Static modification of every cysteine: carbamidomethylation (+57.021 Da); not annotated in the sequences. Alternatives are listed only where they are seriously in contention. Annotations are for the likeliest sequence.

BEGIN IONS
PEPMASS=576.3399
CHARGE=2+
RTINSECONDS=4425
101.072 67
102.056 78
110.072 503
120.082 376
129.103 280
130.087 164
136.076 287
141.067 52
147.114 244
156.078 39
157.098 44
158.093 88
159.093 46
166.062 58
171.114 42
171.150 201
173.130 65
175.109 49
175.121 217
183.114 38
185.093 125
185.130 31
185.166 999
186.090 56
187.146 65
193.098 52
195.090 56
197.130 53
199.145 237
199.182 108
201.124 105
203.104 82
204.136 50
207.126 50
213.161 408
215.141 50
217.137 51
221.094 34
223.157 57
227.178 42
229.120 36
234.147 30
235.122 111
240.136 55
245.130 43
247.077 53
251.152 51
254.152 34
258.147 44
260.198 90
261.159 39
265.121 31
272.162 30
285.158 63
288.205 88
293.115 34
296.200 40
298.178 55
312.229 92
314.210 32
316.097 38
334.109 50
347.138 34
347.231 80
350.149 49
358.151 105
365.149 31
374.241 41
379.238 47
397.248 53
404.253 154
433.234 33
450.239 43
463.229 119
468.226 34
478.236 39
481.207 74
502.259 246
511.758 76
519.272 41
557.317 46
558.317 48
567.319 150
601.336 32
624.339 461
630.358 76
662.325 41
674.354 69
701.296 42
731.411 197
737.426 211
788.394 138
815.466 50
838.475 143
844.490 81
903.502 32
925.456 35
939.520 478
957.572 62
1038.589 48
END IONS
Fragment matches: 147.114 (y1); 260.198 (y2); 347.231 (y3); 404.253 (y4); 567.319 (y5); 624.339 (y6); 737.426 (y7); 838.475 (y8); 939.520 (y9); 1038.589 (y10); 213.161 (b2); 314.210 (b3); 129.103 (y1-H2O); 130.087 (y1-NH3); 296.200 (b3-H2O); 397.248 (b4-H2O); 185.166 (a2); 240.136 (GSL-H2O internal); 254.152 (TIG-H2O internal); 258.147 (GSL internal); 272.162 (TIG internal); 365.149 (GYGS internal); 136.076 (Imm-Y)
Match: LVTTIGYGSLK (99%)
PTMs: none; Bond coverage: 10 of 10

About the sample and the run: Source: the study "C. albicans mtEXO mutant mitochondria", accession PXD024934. The sample was sourced from Candida albicans. The sample: material: isolated mitochondria; extract: FASP trypsin digest. The enzyme used for digestion was trypsin. Fragmentation was carried out by HCD, with LTQ Orbitrap Elite as the instrument.